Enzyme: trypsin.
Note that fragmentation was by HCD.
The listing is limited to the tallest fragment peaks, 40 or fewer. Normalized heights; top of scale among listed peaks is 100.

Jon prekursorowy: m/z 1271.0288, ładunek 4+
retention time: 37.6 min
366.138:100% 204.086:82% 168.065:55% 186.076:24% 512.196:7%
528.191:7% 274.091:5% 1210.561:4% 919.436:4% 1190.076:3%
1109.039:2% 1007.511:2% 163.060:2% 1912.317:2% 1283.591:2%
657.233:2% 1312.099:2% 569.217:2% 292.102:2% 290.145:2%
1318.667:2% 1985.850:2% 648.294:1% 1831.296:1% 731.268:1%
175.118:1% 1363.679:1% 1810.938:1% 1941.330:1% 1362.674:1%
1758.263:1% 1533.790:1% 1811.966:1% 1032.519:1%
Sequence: unassigned
Observed mass: 5080.086 Da